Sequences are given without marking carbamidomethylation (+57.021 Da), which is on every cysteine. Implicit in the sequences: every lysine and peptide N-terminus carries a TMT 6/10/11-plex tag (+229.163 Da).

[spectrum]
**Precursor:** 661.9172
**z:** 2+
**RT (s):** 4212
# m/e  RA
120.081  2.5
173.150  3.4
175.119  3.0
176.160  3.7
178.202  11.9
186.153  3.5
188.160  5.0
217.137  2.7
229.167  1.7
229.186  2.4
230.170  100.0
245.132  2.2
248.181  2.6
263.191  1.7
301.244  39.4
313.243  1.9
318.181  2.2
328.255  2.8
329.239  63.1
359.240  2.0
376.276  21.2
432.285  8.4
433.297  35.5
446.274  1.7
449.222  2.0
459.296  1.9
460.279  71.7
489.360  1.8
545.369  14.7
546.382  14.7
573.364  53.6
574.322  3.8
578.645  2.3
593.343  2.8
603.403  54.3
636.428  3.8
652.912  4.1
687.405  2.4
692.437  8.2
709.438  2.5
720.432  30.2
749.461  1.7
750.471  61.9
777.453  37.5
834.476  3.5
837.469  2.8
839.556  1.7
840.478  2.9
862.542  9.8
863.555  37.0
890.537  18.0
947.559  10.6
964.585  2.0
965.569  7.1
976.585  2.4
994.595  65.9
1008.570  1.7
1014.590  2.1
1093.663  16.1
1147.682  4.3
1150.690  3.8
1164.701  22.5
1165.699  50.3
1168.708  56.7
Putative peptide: VMLFGLGK
Est. probability: 99%
Chemical formula: C57[13C]8H109N11[15N]2O13S
Intensity explained: 76%
Protein's organism: Mus musculus
Observed mass: 1321.820 Da
Annotation: 120.081 imm. F, 217.137 internal-ML-CO, 230.170 intact tag, 245.132 internal-ML, 301.244 a1, 318.181 internal-LFG, 329.239 b1, 376.276 y1, 432.285 y6++, 433.297 y2, 449.222 internal-MLFG, 460.279 b2, 545.369 a3, 546.382 y3, 573.364 b3, 603.403 y4, 652.912 parent-H2O++, 692.437 a4, 720.432 b4, 749.461 a5, 750.471 y5, 777.453 b5, 862.542 a6, 863.555 y6, 890.537 b6, 947.559 b7, 994.595 y7

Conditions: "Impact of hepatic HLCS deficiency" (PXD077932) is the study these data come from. Species: Mus musculus. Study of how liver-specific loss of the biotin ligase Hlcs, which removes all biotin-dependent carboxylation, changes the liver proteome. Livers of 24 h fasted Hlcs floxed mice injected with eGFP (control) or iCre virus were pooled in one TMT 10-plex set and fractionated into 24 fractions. Sample conditions: run type: fraction series; material: liver; genotype: Hlcs floxed; time: 24 h fasted; tmt mix: eGFP-injected control and iCre-injected Hlcs liver knockout; fraction: 23. The proteins underwent trypsin digestion. Data were collected with HCD fragmentation on Orbitrap Fusion Lumos.